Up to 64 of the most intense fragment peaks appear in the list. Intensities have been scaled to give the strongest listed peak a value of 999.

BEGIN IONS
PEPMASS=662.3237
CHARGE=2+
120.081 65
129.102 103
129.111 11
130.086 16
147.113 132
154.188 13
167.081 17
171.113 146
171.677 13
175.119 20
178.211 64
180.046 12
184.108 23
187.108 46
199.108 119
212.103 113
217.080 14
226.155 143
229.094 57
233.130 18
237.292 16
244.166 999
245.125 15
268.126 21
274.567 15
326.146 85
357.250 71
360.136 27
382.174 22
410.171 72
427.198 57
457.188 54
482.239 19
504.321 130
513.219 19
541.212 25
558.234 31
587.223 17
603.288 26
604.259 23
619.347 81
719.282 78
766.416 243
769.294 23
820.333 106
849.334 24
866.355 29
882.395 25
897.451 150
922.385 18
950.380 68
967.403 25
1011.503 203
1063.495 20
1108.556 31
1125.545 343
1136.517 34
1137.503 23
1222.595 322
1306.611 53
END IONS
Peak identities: y1 +K (147.113) | y2 +P (244.166) | y3 +L (357.250) | y4 +F (504.321) | y5 +D (619.347) | y6 +F (766.416) | y7 +M (897.451) | y8 +N (1011.503) | y9 +N (1125.545) | y10 +P (1222.595) | b2 +TP (199.108) | b4 +NN (427.198) | b5 +M (558.234) | b7 +FD (820.333) | b8 +F (967.403) | y1-H2O (129.102) | y1-NH3 (130.086) | y2-H2O (226.155) | y10-NH3++ (603.288) | b4-NH3 (410.171) | b5-NH3 (541.212) | b8-NH3 (950.380) | a2 (171.113) | internal PN-CO (184.108) | internal PN (212.103) | internal NN (229.094) | internal PNN (326.146) | internal NNM (360.136) | internal PNNM (457.188) | internal PNNMF (604.259) | internal PNNMFD (719.282) | Imm-F (120.081)
Best match: TPNNMFDFLPK
Est. probability: 0.99
Other candidates: none
Mods: none
Molecular formula: C61H90N14O17S
Backbone bonds with an ion: 10 of 10
Organism: Trichoplusia ni
Neutral mass: 1322.633 Da
Order not shown by the fragments: none

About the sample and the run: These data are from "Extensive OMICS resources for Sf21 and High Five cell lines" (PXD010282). Organisms in this study: Spodoptera frugiperda and Trichoplusia ni. Experimental condition: strain: High Five; material: cells; extract: tryptic peptides, high pH reversed-phase prefractionated; method: MaxQuant Andromeda peak list, HCD FTMS. Protein digestion was performed with trypsin. Peaks come from MaxQuant's processed lists, in which most multiply charged fragments are given as 1+.